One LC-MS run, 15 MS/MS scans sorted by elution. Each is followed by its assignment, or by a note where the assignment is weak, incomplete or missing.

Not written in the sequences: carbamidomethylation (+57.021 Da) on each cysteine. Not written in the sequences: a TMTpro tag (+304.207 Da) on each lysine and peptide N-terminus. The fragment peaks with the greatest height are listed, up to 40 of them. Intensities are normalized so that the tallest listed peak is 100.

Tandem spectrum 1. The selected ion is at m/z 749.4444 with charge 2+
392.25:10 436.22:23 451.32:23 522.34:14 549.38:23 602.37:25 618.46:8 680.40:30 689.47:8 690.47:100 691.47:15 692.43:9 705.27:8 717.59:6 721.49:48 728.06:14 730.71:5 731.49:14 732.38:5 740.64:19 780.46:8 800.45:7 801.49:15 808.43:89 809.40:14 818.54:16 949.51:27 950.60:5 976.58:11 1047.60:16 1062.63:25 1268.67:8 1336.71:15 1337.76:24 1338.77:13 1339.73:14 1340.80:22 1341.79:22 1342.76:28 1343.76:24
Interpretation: MLMQPAAK
Estimated probability: 0.99
Precursor mass error: +2.6 ppm
Backbone bonds with an ion: 6 of 7
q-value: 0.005
Source protein: LanC-like protein 2 (LANCL2, Q9NS86)
Position in protein: 272-279
Peaks accounted for:
392.25 10 unknown
436.22 23 b1
451.32 23 y1
522.34 14 y2
549.38 23 b2
602.37 25 unknown
618.46 8 unknown
680.40 30 b3
689.47 8 unknown
690.47 100 y4
691.47 15 y4 isotope
692.43 9 unknown
705.27 8 unknown
717.59 6 unknown
721.49 48 unknown
728.06 14 unknown
730.71 5 unknown
731.49 14 unknown
732.38 5 unknown
740.64 19 p-H2O++
780.46 8 a4
800.45 7 y5-H2O
801.49 15 y5-NH3
808.43 89 b4
809.40 14 b4 isotope
818.54 16 y5
949.51 27 y6
950.60 5 y6 isotope
976.58 11 b6
1047.60 16 b7
1062.63 25 y7
1268.67 8 unknown
1336.71 15 unknown
1337.76 24 unknown
1338.77 13 unknown
1339.73 14 unknown
1340.80 22 unknown
1341.79 22 unknown
1342.76 28 unknown
1343.76 24 unknown

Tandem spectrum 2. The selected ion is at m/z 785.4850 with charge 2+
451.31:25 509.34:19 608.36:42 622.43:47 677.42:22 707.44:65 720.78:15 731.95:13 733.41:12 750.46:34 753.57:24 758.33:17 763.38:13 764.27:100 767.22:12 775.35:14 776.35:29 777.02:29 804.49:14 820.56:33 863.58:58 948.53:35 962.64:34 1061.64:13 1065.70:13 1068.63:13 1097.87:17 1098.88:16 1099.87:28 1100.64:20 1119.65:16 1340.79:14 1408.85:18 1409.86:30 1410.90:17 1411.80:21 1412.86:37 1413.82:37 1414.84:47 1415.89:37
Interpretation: GFVVLQGNK
Estimated probability: 0.99
Precursor mass error: +1.2 ppm
Backbone bonds with an ion: 6 of 8
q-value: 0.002
Source protein: FERM domain-containing protein 5 (FRMD5, Q7Z6J6)
Position in protein: 228-236
Peaks accounted for:
451.31 25 y1
509.34 19 b2
608.36 42 b3
622.43 47 y3
677.42 22 unknown
707.44 65 b4
720.78 15 unknown
731.95 13 unknown
733.41 12 y4-NH3
750.46 34 y4
753.57 24 unknown
758.33 17 unknown
763.38 13 unknown
764.27 100 unknown
767.22 12 unknown
775.35 14 unknown
776.35 29 p-H2O++
777.02 29 unknown
804.49 14 unknown
820.56 33 b5
863.58 58 y5
948.53 35 b6
962.64 34 y6
1061.64 13 y7
1065.70 13 unknown
1068.63 13 unknown
1097.87 17 unknown
1098.88 16 unknown
1099.87 28 unknown
1100.64 20 unknown
1119.65 16 b8
1340.79 14 unknown
1408.85 18 unknown
1409.86 30 unknown
1410.90 17 unknown
1411.80 21 unknown
1412.86 37 unknown
1413.82 37 unknown
1414.84 47 unknown
1415.89 37 unknown

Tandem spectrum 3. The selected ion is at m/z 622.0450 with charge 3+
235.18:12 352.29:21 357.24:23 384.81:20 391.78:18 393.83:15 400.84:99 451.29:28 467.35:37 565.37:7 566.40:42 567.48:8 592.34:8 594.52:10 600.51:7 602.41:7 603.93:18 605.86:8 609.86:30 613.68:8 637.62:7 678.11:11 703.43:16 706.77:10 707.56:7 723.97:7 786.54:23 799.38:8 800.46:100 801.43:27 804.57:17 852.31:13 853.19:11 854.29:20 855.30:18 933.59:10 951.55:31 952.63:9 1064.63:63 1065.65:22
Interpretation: IALTTFIPHDK
Estimated probability: 0.99
Precursor mass error: +0.9 ppm
Backbone bonds with an ion: 7 of 10
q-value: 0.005
Source protein: Glycogen debranching enzyme (AGL, P35573)
Position in protein: 352-362
Peaks accounted for:
235.18 12 unknown
352.29 21 y3++ or b4++
357.24 23 unknown
384.81 20 unknown
391.78 18 unknown
393.83 15 b5-H2O++
400.84 99 y4++
451.29 28 y1
467.35 37 b6-H2O++
565.37 7 unknown
566.40 42 y2
567.48 8 y2 isotope
592.34 8 unknown
594.52 10 unknown
600.51 7 unknown
602.41 7 b3
603.93 18 unknown
605.86 8 unknown
609.86 30 unknown
613.68 8 unknown
637.62 7 unknown
678.11 11 unknown
703.43 16 y3 or b4
706.77 10 unknown
707.56 7 unknown
723.97 7 y10++
786.54 23 b5-H2O
799.38 8 unknown
800.46 100 y4
801.43 27 y4 isotope
804.57 17 b5
852.31 13 unknown
853.19 11 unknown
854.29 20 unknown
855.30 18 unknown
933.59 10 b6-H2O
951.55 31 b6
952.63 9 b6 isotope
1064.63 63 b7
1065.65 22 b7 isotope

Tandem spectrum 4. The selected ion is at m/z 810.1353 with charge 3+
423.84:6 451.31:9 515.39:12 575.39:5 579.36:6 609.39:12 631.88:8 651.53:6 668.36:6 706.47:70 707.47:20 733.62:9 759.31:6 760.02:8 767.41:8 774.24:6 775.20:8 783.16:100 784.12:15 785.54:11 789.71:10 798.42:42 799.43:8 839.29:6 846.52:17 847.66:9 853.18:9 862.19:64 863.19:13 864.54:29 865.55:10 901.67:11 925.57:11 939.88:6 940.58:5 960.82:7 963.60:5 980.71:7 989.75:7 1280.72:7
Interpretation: PLPWPGNTLGQVGTPGTK
Estimated probability: 0.99
Precursor mass error: +2.9 ppm
Backbone bonds with an ion: 9 of 17
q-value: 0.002
Source protein: GH3 domain-containing protein (GHDC, Q8N2G8)
Position in protein: 163-180
Peaks accounted for:
423.84 6 unknown
451.31 9 y1
515.39 12 b2
575.39 5 unknown
579.36 6 unknown
609.39 12 y3
631.88 8 unknown
651.53 6 unknown
668.36 6 unknown
706.47 70 y4
707.47 20 y4 isotope
733.62 9 b11++
759.31 6 unknown
760.02 8 unknown
767.41 8 y13++
774.24 6 unknown
775.20 8 unknown
783.16 100 b12++
784.12 15 unknown
785.54 11 unknown
789.71 10 unknown
798.42 42 b4
799.43 8 b4 isotope
839.29 6 unknown
846.52 17 y6-H2O
847.66 9 y6-H2O isotope
853.18 9 b14-H2O++
862.19 64 b14++
863.19 13 unknown
864.54 29 y6
865.55 10 y6 isotope
901.67 11 b15-H2O++
925.57 11 unknown
939.88 6 unknown
940.58 5 unknown
960.82 7 unknown
963.60 5 y7
980.71 7 b17-H2O++
989.75 7 b17++
1280.72 7 b9

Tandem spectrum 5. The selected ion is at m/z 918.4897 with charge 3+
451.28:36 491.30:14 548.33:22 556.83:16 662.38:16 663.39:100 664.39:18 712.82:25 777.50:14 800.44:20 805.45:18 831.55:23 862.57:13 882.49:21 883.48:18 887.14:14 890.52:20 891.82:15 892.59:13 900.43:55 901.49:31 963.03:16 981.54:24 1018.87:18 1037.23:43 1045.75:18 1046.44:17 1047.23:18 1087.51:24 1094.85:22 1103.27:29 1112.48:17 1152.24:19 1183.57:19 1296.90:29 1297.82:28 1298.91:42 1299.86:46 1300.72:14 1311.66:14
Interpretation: SFTNQVMAQIELWTHPDK
Estimated probability: 0.99
Precursor mass error: -1.1 ppm
Backbone bonds with an ion: 12 of 17
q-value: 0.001
Source protein: Adenosylhomocysteinase (AHCY, P23526)
Position in protein: 361-378
Peaks accounted for:
451.28 36 y1
491.30 14 b6++
548.33 22 y2-H2O or y11+++
556.83 16 unknown
662.38 16 unknown
663.39 100 y3
664.39 18 y3 isotope
712.82 25 b10++
777.50 14 unknown
800.44 20 y4
805.45 18 unknown
831.55 23 unknown
862.57 13 unknown
882.49 21 b5
883.48 18 unknown
887.14 14 y12++
890.52 20 unknown
891.82 15 unknown
892.59 13 unknown
900.43 55 unknown
901.49 31 y5
963.03 16 unknown
981.54 24 b6
1018.87 18 unknown
1037.23 43 b15-H2O++
1045.75 18 unknown
1046.44 17 b15++
1047.23 18 unknown
1087.51 24 y6
1094.85 22 b16++
1103.27 29 unknown
1112.48 17 b7
1152.24 19 b17++
1183.57 19 b8
1296.90 29 unknown
1297.82 28 unknown
1298.91 42 unknown
1299.86 46 unknown
1300.72 14 unknown
1311.66 14 b9

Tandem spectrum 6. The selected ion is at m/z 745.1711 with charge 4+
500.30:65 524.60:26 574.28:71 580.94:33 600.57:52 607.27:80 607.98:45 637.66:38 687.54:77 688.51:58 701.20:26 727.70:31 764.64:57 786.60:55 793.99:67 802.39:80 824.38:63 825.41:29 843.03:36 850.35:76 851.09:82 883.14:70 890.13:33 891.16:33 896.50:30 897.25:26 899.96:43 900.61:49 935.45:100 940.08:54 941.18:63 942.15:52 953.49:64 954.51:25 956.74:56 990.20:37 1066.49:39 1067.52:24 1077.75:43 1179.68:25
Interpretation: KFDVN(deam)TSAVQVLIEHIGNLDR
Estimated probability: 0.95
Precursor mass error: +0.8 ppm
Backbone bonds with an ion: 11 of 20
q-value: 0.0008
Source protein: Clathrin heavy chain 1 (CLTC, Q00610)
Position in protein: 1074-1094
Peaks accounted for:
500.30 65 b3++
524.60 26 unknown
574.28 71 y5
580.94 33 unknown
600.57 52 unknown
607.27 80 unknown
607.98 45 unknown
637.66 38 unknown
687.54 77 unknown
688.51 58 unknown
701.20 26 b7++
727.70 31 unknown
764.64 57 unknown
786.60 55 b9++
793.99 67 unknown
802.39 80 unknown
824.38 63 y7
825.41 29 y7 isotope
843.03 36 unknown
850.35 76 b10++
851.09 82 unknown
883.14 70 y16++
890.13 33 unknown
891.16 33 unknown
896.50 30 unknown
897.25 26 b19+++
899.96 43 b11++
900.61 49 unknown
935.45 100 unknown
940.08 54 unknown
941.18 63 unknown
942.15 52 unknown
953.49 64 y8
954.51 25 y8 isotope
956.74 56 b12++
990.20 37 y18++
1066.49 39 y9
1067.52 24 y9 isotope
1077.75 43 b14++
1179.68 25 y10

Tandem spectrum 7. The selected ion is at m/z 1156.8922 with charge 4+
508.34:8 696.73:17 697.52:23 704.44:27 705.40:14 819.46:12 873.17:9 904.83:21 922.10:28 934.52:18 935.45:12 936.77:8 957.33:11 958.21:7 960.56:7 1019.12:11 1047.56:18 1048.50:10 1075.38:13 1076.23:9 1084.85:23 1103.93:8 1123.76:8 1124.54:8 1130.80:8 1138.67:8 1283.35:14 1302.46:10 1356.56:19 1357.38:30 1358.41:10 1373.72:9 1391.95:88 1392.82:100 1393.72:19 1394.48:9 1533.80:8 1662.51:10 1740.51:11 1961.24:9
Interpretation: VWVN(deam)GVKPGVVQYLGETQFAPGQWAGVVLDDPVGK with an M+1 precursor
Estimated probability: 0.90
Backbone bonds with an ion: 12 of 34
Source protein: CAP-Gly domain-containing linker protein 2 (CLIP2, Q9UDT6)
Position in protein: 85-119
Peaks accounted for:
508.34 8 y2
696.73 17 unknown
697.52 23 unknown
704.44 27 y4
705.40 14 y4 isotope
819.46 12 y5
873.17 9 b11++ or y14++
904.83 21 unknown
922.10 28 unknown
934.52 18 y6
935.45 12 y6 isotope
936.77 8 unknown
957.33 11 y16++
958.21 7 unknown
960.56 7 b6
1019.12 11 unknown
1047.56 18 y7
1048.50 10 y7 isotope
1075.38 13 b14++
1076.23 9 unknown
1084.85 23 unknown
1103.93 8 b15++
1123.76 8 unknown
1124.54 8 unknown
1130.80 8 unknown
1138.67 8 unknown
1283.35 14 unknown
1302.46 10 unknown
1356.56 19 b19++
1357.38 30 unknown
1358.41 10 unknown
1373.72 9 y11
1391.95 88 b20++
1392.82 100 b7
1393.72 19 b7 isotope
1394.48 9 unknown
1533.80 8 unknown
1662.51 10 unknown
1740.51 11 unknown
1961.24 9 unknown

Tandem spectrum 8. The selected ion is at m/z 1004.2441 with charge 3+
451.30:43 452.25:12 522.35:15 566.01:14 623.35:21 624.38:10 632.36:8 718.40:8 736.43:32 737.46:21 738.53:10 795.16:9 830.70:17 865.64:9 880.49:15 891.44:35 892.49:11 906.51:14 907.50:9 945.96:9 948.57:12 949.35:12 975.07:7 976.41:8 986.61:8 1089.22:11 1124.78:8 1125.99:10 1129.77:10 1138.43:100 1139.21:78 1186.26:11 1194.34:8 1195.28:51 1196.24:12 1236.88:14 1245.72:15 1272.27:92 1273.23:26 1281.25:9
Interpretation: VLLFEPSNGTLLAVMDGNVITAK
Estimated probability: 0.90
Precursor mass error: +1.2 ppm
Backbone bonds with an ion: 9 of 22
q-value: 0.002
Source protein: Ketimine reductase mu-crystallin (CRYM, Q14894)
Position in protein: 96-118
Peaks accounted for:
451.30 43 y1
452.25 12 y1 isotope
522.35 15 y2
566.01 14 unknown
623.35 21 y3
624.38 10 y3 isotope
632.36 8 unknown
718.40 8 y4-H2O
736.43 32 y4
737.46 21 unknown
738.53 10 unknown
795.16 9 b12++
830.70 17 b13++
865.64 9 unknown
880.49 15 b14++
891.44 35 unknown
892.49 11 unknown
906.51 14 b5
907.50 9 b5 isotope
945.96 9 b15++
948.57 12 unknown
949.35 12 unknown
975.07 7 unknown
976.41 8 unknown
986.61 8 b6-NH3
1089.22 11 unknown
1124.78 8 unknown
1125.99 10 unknown
1129.77 10 unknown
1138.43 100 b19++
1139.21 78 unknown
1186.26 11 unknown
1194.34 8 unknown
1195.28 51 unknown
1196.24 12 unknown
1236.88 14 unknown
1245.72 15 unknown
1272.27 92 unknown
1273.23 26 unknown
1281.25 9 unknown

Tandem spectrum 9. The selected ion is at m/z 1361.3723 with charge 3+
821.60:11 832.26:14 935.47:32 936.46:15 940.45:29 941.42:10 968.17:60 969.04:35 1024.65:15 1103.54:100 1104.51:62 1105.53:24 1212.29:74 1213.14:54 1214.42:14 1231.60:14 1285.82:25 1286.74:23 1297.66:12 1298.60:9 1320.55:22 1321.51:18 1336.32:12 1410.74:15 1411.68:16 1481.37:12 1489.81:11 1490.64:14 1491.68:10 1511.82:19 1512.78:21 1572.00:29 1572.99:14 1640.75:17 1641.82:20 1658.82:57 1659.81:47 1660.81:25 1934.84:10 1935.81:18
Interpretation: LGSNTYPFLLTFPDYLPCSVM(ox)LQPAPQDSGK with an M+1 precursor
Estimated probability: 0.90
Backbone bonds with an ion: 10 of 30
Source protein: S-arrestin (SAG, P10523)
Position in protein: 115-145
Peaks accounted for:
821.60 11 unknown
832.26 14 unknown
935.47 32 y6
936.46 15 y6 isotope
940.45 29 b6
941.42 10 b6 isotope
968.17 60 y15++
969.04 35 unknown
1024.65 15 y16++
1103.54 100 y8
1104.51 62 y8 isotope
1105.53 24 unknown
1212.29 74 y19++
1213.14 54 unknown
1214.42 14 unknown
1231.60 14 y9
1285.82 25 y20++
1286.74 23 unknown
1297.66 12 b9
1298.60 9 b9 isotope
1320.55 22 unknown
1321.51 18 unknown
1336.32 12 y21++
1410.74 15 b10
1411.68 16 b10 isotope
1481.37 12 unknown
1489.81 11 b23++
1490.64 14 unknown
1491.68 10 unknown
1511.82 19 b11
1512.78 21 b11 isotope
1572.00 29 unknown
1572.99 14 unknown
1640.75 17 b12-H2O
1641.82 20 b12-NH3
1658.82 57 b12
1659.81 47 b12 isotope
1660.81 25 unknown
1934.84 10 y15
1935.81 18 unknown

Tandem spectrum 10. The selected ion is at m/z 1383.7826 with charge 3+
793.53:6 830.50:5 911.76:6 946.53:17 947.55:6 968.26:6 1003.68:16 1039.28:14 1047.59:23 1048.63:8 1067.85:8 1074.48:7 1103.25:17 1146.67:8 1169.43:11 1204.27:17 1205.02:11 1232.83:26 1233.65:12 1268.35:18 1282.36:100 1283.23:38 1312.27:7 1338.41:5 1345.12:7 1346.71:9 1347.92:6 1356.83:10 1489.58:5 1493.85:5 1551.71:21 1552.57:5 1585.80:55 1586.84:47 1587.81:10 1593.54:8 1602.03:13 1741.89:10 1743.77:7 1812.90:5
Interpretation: LLLADEN(deam)GHVGGLNLLAAGAMAGVPAASLVTPADVIK with an M+1 precursor
Estimated probability: 0.85
Backbone bonds with an ion: 14 of 36
Source protein: Electrogenic aspartate/glutamate antiporter SLC25A12, mitochondrial (SLC25A12, O75746)
Position in protein: 507-543
Peaks accounted for:
793.53 6 y13++
830.50 5 b5
911.76 6 unknown
946.53 17 y6
947.55 6 y6 isotope
968.26 6 unknown
1003.68 16 b17++
1039.28 14 b18++
1047.59 23 y7
1048.63 8 y7 isotope
1067.85 8 b19++
1074.48 7 b7
1103.25 17 b20++
1146.67 8 y8
1169.43 11 unknown
1204.27 17 b22++
1205.02 11 unknown
1232.83 26 b23++
1233.65 12 unknown
1268.35 18 unknown
1282.36 100 b24++
1283.23 38 unknown
1312.27 7 unknown
1338.41 5 unknown
1345.12 7 unknown
1346.71 9 y10
1347.92 6 unknown
1356.83 10 unknown
1489.58 5 unknown
1493.85 5 unknown
1551.71 21 b30++
1552.57 5 unknown
1585.80 55 y13
1586.84 47 y13 isotope
1587.81 10 unknown
1593.54 8 unknown
1602.03 13 b31++
1741.89 10 y15
1743.77 7 unknown
1812.90 5 y16

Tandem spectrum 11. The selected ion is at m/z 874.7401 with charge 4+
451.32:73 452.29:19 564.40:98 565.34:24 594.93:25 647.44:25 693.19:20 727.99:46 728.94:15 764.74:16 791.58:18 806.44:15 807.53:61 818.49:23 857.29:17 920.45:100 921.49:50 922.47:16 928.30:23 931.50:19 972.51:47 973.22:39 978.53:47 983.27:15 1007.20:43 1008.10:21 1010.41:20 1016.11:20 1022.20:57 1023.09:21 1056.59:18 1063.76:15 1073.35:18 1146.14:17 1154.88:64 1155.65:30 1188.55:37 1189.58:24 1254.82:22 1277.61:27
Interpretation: ISTSLNPGNPVNN(deam)QIFLQEYVANLLK
Estimated probability: 0.45
Other possibilities: ISTSLNPGNPVN(deam)NQIFLQEYVANLLK (0.25); ISTSLN(deam)PGNPVNNQIFLQEYVANLLK (0.05); ISTSLNPGN(deam)PVNNQIFLQEYVANLLK (0.05)
Source protein: Exportin-1 (XPO1, O14980)
Position in protein: 958-983
Peaks accounted for under the best match:
451.32 73 y1
452.29 19 y1 isotope
564.40 98 y2
565.34 24 y2 isotope
594.93 25 b9++
647.44 25 unknown
693.19 20 b4
727.99 46 unknown
728.94 15 unknown
764.74 16 unknown
791.58 18 y4
806.44 15 b5
807.53 61 b13++
818.49 23 unknown
857.29 17 unknown
920.45 100 b6
921.49 50 b6 isotope
922.47 16 unknown
928.30 23 b15++
931.50 19 unknown
972.51 47 unknown
973.22 39 unknown
978.53 47 unknown
983.27 15 unknown
1007.20 43 unknown
1008.10 21 unknown
1010.41 20 unknown
1016.11 20 unknown
1022.20 57 unknown
1023.09 21 unknown
1056.59 18 y15++ or b8-H2O
1063.76 15 unknown
1073.35 18 unknown
1146.14 17 unknown
1154.88 64 y17++
1155.65 30 unknown
1188.55 37 b9
1189.58 24 b9 isotope
1254.82 22 unknown
1277.61 27 unknown

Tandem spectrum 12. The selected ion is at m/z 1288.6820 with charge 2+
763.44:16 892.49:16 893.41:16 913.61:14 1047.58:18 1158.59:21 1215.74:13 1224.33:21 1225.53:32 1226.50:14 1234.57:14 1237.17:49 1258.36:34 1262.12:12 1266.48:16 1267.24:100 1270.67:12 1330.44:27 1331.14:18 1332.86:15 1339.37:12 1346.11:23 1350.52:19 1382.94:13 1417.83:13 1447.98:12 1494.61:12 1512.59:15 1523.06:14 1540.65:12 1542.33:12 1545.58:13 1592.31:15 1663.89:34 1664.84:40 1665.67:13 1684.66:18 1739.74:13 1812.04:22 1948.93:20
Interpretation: VIIFDASWNPSYDIQSIFR with an M+1 precursor
Estimated probability: 0.65
Peaks accounted for:
763.44 16 y6
892.49 16 b5
893.41 16 unknown
913.61 14 unknown
1047.58 18 unknown
1158.59 21 unknown
1215.74 13 unknown
1224.33 21 unknown
1225.53 32 y10
1226.50 14 y10 isotope
1234.57 14 unknown
1237.17 49 unknown
1258.36 34 unknown
1262.12 12 unknown
1266.48 16 unknown
1267.24 100 unknown
1270.67 12 unknown
1330.44 27 unknown
1331.14 18 unknown
1332.86 15 unknown
1339.37 12 unknown
1346.11 23 unknown
1350.52 19 unknown
1382.94 13 unknown
1417.83 13 unknown
1447.98 12 unknown
1494.61 12 unknown
1512.59 15 unknown
1523.06 14 unknown
1540.65 12 unknown
1542.33 12 unknown
1545.58 13 unknown
1592.31 15 unknown
1663.89 34 unknown
1664.84 40 unknown
1665.67 13 unknown
1684.66 18 unknown
1739.74 13 unknown
1812.04 22 unknown
1948.93 20 unknown

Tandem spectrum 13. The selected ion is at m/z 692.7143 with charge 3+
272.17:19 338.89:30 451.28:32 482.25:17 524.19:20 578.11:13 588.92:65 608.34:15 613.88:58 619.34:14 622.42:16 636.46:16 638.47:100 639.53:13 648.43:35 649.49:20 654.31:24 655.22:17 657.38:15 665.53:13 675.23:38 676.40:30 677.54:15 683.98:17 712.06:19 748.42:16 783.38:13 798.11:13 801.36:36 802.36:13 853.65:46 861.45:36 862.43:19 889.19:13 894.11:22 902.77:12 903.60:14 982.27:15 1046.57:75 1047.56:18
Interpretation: LGCLIWEVFN(deam)GPLPR
Estimated probability: 0.90
Precursor mass error: +0.6 ppm
Backbone bonds with an ion: 7 of 14
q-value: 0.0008
Source protein: N-terminal kinase-like protein (SCYL1, Q96KG9)
Position in protein: 208-222
Peaks accounted for:
272.17 19 y2
338.89 30 unknown
451.28 32 unknown
482.25 17 y4
524.19 20 unknown
578.11 13 unknown
588.92 65 b7++
608.34 15 y10++
613.88 58 unknown
619.34 14 unknown
622.42 16 unknown
636.46 16 unknown
638.47 100 b8++
639.53 13 unknown
648.43 35 unknown
649.49 20 unknown
654.31 24 y6
655.22 17 unknown
657.38 15 unknown
665.53 13 unknown
675.23 38 unknown
676.40 30 unknown
677.54 15 unknown
683.98 17 unknown
712.06 19 b9++
748.42 16 b4
783.38 13 unknown
798.11 13 b11++
801.36 36 y7 or y13++
802.36 13 unknown
853.65 46 unknown
861.45 36 b5
862.43 19 b5 isotope
889.19 13 unknown
894.11 22 b13-H2O++
902.77 12 unknown
903.60 14 unknown
982.27 15 unknown
1046.57 75 unknown
1047.56 18 unknown

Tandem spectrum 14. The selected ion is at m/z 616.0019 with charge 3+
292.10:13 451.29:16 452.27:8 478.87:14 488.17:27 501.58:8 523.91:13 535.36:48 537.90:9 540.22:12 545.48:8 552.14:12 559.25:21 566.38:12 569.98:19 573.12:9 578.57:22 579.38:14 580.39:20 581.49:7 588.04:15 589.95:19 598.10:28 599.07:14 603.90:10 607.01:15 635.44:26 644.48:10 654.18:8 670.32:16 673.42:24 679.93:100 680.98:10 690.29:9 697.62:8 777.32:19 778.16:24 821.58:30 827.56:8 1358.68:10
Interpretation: SLPAPWLSMAPVSW
Estimated probability: 0.90
Precursor mass error: +1.0 ppm
Backbone bonds with an ion: 8 of 13
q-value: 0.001
Source protein: Alpha-1B-glycoprotein (A1BG, P04217)
Position in protein: 115-128
Peaks accounted for:
292.10 13 y2
451.29 16 unknown
452.27 8 unknown
478.87 14 b6++
488.17 27 y4
501.58 8 unknown
523.91 13 unknown
535.36 48 b7++
537.90 9 unknown
540.22 12 unknown
545.48 8 unknown
552.14 12 unknown
559.25 21 y5
566.38 12 unknown
569.98 19 b8-H2O++
573.12 9 unknown
578.57 22 unknown
579.38 14 unknown
580.39 20 unknown
581.49 7 unknown
588.04 15 unknown
589.95 19 unknown
598.10 28 unknown
599.07 14 unknown
603.90 10 unknown
607.01 15 unknown
635.44 26 b9-H2O++
644.48 10 b9++
654.18 8 unknown
670.32 16 unknown
673.42 24 b4
679.93 100 b10++
680.98 10 unknown
690.29 9 y6
697.62 8 unknown
777.32 19 y7
778.16 24 b12++
821.58 30 b13++
827.56 8 unknown
1358.68 10 b10

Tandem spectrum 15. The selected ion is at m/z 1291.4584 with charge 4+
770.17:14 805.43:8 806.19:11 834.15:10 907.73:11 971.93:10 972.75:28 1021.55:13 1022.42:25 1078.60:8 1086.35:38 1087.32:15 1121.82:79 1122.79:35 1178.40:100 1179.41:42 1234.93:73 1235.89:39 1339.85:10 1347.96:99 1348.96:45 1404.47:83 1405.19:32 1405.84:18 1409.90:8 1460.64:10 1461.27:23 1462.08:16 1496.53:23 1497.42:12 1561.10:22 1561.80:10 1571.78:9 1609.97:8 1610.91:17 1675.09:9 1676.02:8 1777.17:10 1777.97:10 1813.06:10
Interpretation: LNLIHSEISNLAGFEVEAIINPTNADIDLKDDLGNTLEK with an M+1 precursor
Estimated probability: 0.45
Other possibilities: LNLIHSEISNLAGFEVEAIINPTN(deam)ADIDLKDDLGNTLEK (0.15); LNLIHSEISNLAGFEVEAIIN(deam)PTNADIDLKDDLGNTLEK (0.15); LNLIHSEISNLAGFEVEAIINPTNADIDLKDDLGN(deam)TLEK (0.05)
Peaks accounted for under the best match:
770.17 14 b11++
805.43 8 b12++
806.19 11 unknown
834.15 10 b13++
907.73 11 b14++
971.93 10 b15++
972.75 28 unknown
1021.55 13 b16++
1022.42 25 unknown
1078.60 8 y7
1086.35 38 b17++
1087.32 15 unknown
1121.82 79 b18++
1122.79 35 unknown
1178.40 100 b19++
1179.41 42 unknown
1234.93 73 b20++
1235.89 39 unknown
1339.85 10 unknown
1347.96 99 y19++
1348.96 45 unknown
1404.47 83 y20++
1405.19 32 unknown
1405.84 18 unknown
1409.90 8 unknown
1460.64 10 unknown
1461.27 23 y21++
1462.08 16 unknown
1496.53 23 y22++
1497.42 12 unknown
1561.10 22 y23++
1561.80 10 unknown
1571.78 9 unknown
1609.97 8 b12
1610.91 17 unknown
1675.09 9 y25++
1676.02 8 unknown
1777.17 10 y27++
1777.97 10 unknown
1813.06 10 unknown

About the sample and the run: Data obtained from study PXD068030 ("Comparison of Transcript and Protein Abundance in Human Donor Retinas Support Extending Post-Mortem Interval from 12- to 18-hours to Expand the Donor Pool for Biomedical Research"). The sample was obtained from Homo sapiens. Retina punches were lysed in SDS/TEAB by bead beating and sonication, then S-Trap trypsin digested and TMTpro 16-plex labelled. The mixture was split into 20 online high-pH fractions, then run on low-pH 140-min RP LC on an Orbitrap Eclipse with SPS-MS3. Sample details: material: retina (macular punch inferior to fovea); mixed in multiplex: post-mortem interval 12 h and 18 h, 7 donors; fraction: high pH fraction 34% acetonitrile. Peptides were produced with trypsin as the protease. The fragmentation method was CID, and the measurements were made on Orbitrap Eclipse. The fragment scans are low resolution (about ±0.5 m/z).